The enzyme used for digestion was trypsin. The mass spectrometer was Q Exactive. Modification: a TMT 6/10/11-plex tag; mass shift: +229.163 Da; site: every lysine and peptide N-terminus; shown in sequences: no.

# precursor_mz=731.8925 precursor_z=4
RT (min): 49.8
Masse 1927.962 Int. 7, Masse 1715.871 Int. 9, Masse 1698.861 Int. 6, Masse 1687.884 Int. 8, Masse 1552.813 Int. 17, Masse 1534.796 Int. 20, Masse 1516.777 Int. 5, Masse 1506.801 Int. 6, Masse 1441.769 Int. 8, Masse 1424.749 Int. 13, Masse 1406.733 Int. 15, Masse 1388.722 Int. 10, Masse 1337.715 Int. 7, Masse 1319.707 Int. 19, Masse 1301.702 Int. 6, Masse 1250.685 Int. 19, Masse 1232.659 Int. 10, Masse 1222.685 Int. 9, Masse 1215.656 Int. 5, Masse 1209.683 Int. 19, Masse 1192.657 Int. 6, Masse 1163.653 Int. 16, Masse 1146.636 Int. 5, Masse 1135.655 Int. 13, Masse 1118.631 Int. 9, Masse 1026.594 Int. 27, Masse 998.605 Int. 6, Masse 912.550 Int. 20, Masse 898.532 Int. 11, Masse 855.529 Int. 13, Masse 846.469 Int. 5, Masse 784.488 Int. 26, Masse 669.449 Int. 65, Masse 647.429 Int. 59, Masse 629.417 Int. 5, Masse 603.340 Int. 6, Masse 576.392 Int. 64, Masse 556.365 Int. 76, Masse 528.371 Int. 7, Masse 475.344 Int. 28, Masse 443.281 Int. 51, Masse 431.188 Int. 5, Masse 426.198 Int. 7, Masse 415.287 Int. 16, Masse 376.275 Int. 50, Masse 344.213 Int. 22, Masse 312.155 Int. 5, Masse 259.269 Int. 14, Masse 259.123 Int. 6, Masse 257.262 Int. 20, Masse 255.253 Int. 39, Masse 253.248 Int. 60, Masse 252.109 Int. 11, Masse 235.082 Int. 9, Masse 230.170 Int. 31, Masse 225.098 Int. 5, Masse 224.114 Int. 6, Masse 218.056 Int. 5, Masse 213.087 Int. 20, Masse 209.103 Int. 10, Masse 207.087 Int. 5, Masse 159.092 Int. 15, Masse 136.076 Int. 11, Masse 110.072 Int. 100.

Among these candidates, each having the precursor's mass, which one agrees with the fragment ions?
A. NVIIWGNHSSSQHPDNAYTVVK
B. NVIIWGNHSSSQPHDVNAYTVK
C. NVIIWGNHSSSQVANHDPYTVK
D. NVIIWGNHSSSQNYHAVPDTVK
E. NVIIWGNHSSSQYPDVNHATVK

It's E: NVIIWGNHSSSQYPDVNHATVK. A count of matched b and y ions gives 14 for A, 15 for B, 15 for C, 15 for D and 21 for E.

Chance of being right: 99%
Labelled peaks:
* 110.072 = imm. H
* 556.365 = b3
* 669.449 = b4
* 576.392 = y3
* 647.429 = y4
* 443.281 = b2
* 376.275 = y1
* 230.170 = whole tag
* 475.344 = y2
* 1026.594 = b7
* 784.488 = y5
* 344.213 = b1
* 1534.796 = b12-H2O
* 213.087 = int(PD)
* 912.550 = b6
* 1250.685 = b9
* 1209.683 = y9
* 1319.707 = b10-H2O
* 1552.813 = b12
* 1163.653 = b8
* 415.287 = a2
* 159.092 = imm. W
* 1406.733 = b11-H2O
* 1424.749 = b11
* 855.529 = b5
* 1135.655 = a8
* 136.076 = imm. Y
* 898.532 = y6
* 252.109 = int(NH)
* 209.103 = int(HA)
* 1222.685 = a9
* 1715.871 = b13
* 1687.884 = a13
* 1337.715 = b10
* 1927.962 = b15
* 528.371 = a3
* 426.198 = int(PDVN)
* 998.605 = a7
* 1192.657 = y9-NH3
* 224.114 = int(NH-CO)
* 629.417 = y4-H2O
* 207.087 = int(HS-H2O)
* 312.155 = int(PDV)
* 225.098 = int(HS)
* 1146.636 = b8-NH3